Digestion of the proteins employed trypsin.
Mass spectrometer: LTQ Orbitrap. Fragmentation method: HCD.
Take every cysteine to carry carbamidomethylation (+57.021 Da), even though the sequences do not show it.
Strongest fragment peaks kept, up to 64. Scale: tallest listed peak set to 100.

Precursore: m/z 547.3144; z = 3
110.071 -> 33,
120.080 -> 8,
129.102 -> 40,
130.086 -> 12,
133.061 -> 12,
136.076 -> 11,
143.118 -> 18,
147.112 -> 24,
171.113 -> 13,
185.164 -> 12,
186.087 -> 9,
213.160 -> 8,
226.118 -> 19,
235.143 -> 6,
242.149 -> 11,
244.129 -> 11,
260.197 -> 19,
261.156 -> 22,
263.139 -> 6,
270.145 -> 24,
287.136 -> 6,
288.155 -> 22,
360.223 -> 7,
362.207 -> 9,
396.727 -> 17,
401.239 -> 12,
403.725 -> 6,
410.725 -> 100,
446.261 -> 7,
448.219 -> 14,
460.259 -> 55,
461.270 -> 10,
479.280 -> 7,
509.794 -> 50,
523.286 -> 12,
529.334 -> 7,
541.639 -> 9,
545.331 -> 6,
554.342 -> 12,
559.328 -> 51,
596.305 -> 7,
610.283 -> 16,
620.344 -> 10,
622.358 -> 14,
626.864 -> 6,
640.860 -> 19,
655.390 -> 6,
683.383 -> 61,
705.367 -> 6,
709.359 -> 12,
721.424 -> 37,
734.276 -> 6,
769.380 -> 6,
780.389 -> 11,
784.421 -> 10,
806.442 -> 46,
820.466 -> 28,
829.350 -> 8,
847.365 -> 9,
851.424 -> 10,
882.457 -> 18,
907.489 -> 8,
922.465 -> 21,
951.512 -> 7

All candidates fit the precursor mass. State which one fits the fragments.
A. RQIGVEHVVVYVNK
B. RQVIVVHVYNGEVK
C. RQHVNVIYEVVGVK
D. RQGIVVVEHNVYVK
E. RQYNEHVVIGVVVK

A - RQIGVEHVVVYVNK. Totals of matched b and y ions: 14 for A, 2 for B, 2 for C, 4 for D and 1 for E.

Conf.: secure
Marked peaks:
  110.071 H immonium
  129.102 y1-H2O
  130.086 y1-NH3
  136.076 Y immonium
  143.118 internal IG-CO
  147.112 y1
  171.113 internal IG
  235.143 internal VY-CO
  242.149 internal QI
  244.129 y2-NH3
  261.156 y2
  263.139 internal VY
  360.223 y3
  362.207 internal VVY
  410.725 b7(2+)
  460.259 b8(2+)
  479.280 y8(2+)
  509.794 b9(2+)
  523.286 y4
  541.639 parent-NH3(3+)
  554.342 b5
  559.328 b10(2+)
  622.358 y5
  640.860 b11(2+)
  655.390 a6
  683.383 b6
  721.424 y6
  820.466 parent(2+)